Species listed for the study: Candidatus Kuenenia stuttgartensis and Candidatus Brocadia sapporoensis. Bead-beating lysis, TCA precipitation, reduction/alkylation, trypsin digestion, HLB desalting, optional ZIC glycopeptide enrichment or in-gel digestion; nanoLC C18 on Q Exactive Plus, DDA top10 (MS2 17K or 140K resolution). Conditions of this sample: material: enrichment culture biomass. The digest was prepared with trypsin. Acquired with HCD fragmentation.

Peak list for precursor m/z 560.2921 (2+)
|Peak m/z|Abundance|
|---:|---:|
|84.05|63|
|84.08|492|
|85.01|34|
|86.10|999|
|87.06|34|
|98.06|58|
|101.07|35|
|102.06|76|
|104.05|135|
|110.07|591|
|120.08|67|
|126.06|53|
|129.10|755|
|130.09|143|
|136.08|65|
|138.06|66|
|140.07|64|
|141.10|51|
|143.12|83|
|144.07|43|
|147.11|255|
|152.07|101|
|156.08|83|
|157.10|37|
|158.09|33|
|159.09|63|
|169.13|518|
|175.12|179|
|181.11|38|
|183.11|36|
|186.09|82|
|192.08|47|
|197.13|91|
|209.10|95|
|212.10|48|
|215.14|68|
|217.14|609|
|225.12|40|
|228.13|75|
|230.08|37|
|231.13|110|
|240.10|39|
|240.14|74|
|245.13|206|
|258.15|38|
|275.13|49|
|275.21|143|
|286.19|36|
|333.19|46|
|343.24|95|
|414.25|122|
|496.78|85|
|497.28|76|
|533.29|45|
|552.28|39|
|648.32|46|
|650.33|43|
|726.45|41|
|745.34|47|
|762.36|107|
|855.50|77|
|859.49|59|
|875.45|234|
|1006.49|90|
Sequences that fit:
* IMLNDEEKK: 0.99
Chemical formula: C47H82N12O17S | Theoretical neutral mass: 1118.5642 Da | Share of listed intensity explained: 54% | Bonds covered: 7 of 8 | Protein: DNA-directed RNA polymerase subunit omega (rpoZ, Q1Q2T3) | Position in protein: 58-66 | Organism: Kuenenia stuttgartiensis | Neutral mass: 1118.570 Da
Matched peaks:
147.11	y1
275.21	y2
533.29	y4
648.32	y5
762.36	y6
875.45	y7
1006.49	y8
245.13	b2
129.10	y1-H2O
130.09	y1-NH3
258.15	y4-H2O++
745.34	y6-NH3
217.14	a2
84.05	immonium E-H2O
84.08	immonium K-NH3
86.10	immonium L/I
87.06	immonium N
102.06	immonium E
104.05	immonium M